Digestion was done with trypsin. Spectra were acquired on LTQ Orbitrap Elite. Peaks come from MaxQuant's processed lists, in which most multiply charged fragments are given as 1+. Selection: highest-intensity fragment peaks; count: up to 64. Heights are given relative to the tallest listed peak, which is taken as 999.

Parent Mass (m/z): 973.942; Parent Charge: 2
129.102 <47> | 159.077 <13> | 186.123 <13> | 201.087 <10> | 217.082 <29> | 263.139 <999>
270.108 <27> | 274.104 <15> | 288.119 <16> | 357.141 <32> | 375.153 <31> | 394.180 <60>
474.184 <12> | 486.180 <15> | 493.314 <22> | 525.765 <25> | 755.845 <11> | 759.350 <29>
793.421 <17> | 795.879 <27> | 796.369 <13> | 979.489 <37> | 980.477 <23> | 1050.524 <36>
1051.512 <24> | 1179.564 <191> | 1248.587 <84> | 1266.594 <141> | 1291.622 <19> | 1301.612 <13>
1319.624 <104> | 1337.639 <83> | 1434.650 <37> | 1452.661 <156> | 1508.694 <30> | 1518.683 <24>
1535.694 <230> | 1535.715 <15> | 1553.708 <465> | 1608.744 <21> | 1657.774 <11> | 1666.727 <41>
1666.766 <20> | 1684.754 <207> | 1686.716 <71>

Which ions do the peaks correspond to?
- y(2), 263.14
- y(3), 394.18
- b(2), 186.12
- b(5), 493.31
- b(9), 793.42
- b(11), 979.49
- b(12), 1050.52
- b(12) 2+, 525.77
- b(13), 1179.56
- b(14), 1266.59
- b(15), 1337.64
- b(16), 1452.66
- b(17), 1553.71
- b(18), 1684.75
- b(14)-H2O, 1248.59
- b(15)-H2O, 1319.62
- b(16)-H2O, 1434.65
- b(17)-H2O, 1535.69
- b(18)-H2O, 1666.73
- int(SA), 159.08
- int(EA), 201.09
- int(ES), 217.08
- int(AES-H2O), 270.11
- int(SAD), 274.10
- int(AES), 288.12
- int(SADT), 375.15

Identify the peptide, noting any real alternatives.
KGPPLGGGEGEAESADTMPF 0.99

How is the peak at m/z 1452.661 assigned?
m/z 1452.661 = b(16); the first 16 residues (KGPPLGGGEGEAESAD), charge 1+.